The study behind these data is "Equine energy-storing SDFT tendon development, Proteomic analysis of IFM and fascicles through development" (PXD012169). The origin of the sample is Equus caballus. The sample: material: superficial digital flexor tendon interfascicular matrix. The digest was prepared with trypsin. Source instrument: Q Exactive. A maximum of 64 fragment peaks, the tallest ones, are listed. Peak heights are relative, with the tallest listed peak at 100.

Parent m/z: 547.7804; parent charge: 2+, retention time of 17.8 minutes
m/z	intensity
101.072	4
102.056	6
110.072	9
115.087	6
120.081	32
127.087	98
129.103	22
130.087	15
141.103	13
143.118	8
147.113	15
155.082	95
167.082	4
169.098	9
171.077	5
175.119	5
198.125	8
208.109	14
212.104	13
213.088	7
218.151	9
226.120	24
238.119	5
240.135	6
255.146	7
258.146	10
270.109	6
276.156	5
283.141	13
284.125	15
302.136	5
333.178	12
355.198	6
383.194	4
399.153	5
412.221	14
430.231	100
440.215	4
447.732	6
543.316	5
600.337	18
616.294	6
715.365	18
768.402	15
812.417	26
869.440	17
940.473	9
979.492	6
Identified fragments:
147.113  y(1)
276.156  y(2)
333.178  y(3)
430.231  y(4)
543.316  y(5)
600.337  y(6)
715.365  y(7)
812.417  y(8)
869.440  y(9)
940.473  y(10)
155.082  b(2)
226.120  b(3)
283.141  b(4)
129.103  y(1)-H2O
130.087  y(1)-NH3
258.146  y(2)-H2O
412.221  y(4)-H2O
208.109  b(3)-H2O
127.087  a(2)
198.125  a(3)
255.146  a(4)
141.103  internal PA-CO
169.098  internal PA
213.088  internal PN(deam)
270.109  internal GPN(deam)
284.125  internal PGE
383.194  internal PN(deam)GL
102.056  immonium E
Assignment: GPAGPN(deam)GLPGEK
Match confidence: 99%
PTMs: deamidation on N6; Molecular formula: C47H75N13O17; Calculated mass: 1093.5404 Da; Mass error: +5.3 ppm; Intensity explained: 79%; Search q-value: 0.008; Protein match: Collagen type III alpha 1 chain (COL3A1, A0A9L0T3T3); Position in protein: 489-500; Species: Equus caballus; Neutral mass: 1093.546 Da; Residues whose order the peaks leave open: G1-P2